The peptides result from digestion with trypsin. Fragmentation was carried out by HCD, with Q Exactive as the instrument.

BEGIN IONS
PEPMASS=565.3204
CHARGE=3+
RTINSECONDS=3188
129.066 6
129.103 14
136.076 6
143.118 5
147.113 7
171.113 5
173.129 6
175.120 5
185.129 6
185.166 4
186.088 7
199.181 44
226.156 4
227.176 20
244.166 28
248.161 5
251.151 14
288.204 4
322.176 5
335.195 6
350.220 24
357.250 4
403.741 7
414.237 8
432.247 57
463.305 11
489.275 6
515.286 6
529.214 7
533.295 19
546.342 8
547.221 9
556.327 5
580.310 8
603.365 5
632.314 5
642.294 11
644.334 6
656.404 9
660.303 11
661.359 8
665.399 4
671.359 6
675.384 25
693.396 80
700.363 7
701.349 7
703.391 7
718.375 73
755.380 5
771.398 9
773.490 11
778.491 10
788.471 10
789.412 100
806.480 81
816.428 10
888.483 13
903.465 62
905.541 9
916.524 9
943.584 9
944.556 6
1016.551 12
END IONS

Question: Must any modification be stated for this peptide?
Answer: No.

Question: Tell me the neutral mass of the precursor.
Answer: Mass (neutral) 1692.939 Da, computed as (m/z − 1.00728) × 3.

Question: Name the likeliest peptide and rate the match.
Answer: IHVITELVAGQTPSTK (99%)

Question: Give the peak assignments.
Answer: [(129.066, "int(AG)"), (129.103, "y1-H2O"), (143.118, "int(VA-CO)"), (147.113, "y1"), (171.113, "int(VA)"), (186.088, "int(GQ)"), (248.161, "y2"), (251.151, "b2"), (322.176, "y6-H2O 2+"), (335.195, "y3"), (350.220, "b3"), (403.741, "b7 2+"), (414.237, "y4-H2O"), (432.247, "y4"), (463.305, "b4"), (515.286, "y5-H2O"), (533.295, "y5"), (546.342, "b5-H2O"), (644.334, "y6-NH3"), (661.359, "y6"), (665.399, "a6"), (675.384, "b6-H2O"), (693.396, "b6"), (700.363, "y7-H2O"), (701.349, "y7-NH3"), (718.375, "y7"), (771.398, "y8-H2O"), (788.471, "b7-H2O"), (789.412, "y8"), (806.480, "b7"), (888.483, "y9"), (905.541, "b8")]
Likely co-fragmented peptide: ILSC(+57.02)GELIPK, charge 2, m/z 565.32; its peaks: b2 227.176, y2 244.166, y3 357.250, y6 656.404, b6 660.303, y7 816.428, y8 903.465, y9 1016.551